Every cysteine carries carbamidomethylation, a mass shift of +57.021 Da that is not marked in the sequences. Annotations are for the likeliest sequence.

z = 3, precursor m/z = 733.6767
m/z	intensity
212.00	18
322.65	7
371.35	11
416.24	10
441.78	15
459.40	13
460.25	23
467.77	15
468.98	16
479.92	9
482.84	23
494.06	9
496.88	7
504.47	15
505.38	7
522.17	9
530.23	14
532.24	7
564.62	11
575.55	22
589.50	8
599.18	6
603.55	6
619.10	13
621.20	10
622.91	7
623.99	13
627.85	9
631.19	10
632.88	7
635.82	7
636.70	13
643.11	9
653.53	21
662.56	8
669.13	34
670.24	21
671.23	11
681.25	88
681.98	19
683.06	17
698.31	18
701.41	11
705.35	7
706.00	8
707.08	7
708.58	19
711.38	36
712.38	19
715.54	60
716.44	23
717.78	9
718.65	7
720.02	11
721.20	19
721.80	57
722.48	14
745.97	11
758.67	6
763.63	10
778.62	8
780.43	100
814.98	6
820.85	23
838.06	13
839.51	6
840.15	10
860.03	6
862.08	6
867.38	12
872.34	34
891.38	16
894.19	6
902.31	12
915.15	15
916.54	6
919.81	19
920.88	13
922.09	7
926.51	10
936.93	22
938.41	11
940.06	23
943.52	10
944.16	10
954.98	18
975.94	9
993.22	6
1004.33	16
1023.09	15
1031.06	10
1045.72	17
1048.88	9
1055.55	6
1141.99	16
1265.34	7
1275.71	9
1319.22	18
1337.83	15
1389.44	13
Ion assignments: 532.24 y_9^2+, 575.55 y_10^2+, 632.88 y_11^2+, 681.25 y_12^2+, 780.43 y_14^2+, 862.08 y_15^2+, 643.11 b_11^2+, 721.80 y_13-H2O^2+, 460.25 b_4-NH3, 940.06 b_17-H2O^2+, 711.38 a_6
Likeliest peptide: QYQGYVVPDSFTHGTSEQR (confidence 0.90)
PTMs: none; Formula: C96H139N27O33; Calculated monoisotopic mass: 2198.0029 Da; Precursor error: +2.5 ppm; Bond coverage: 7 of 18; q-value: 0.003; Species: Trichococcus patagoniensis; Order not shown by the fragments: Q1-G4, T12-R19

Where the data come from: Sample organism: Trichococcus patagoniensis. The protease here was trypsin. Spectra were recorded on LTQ Orbitrap using CID fragmentation. Expect fragment mass errors of up to 0.5 m/z.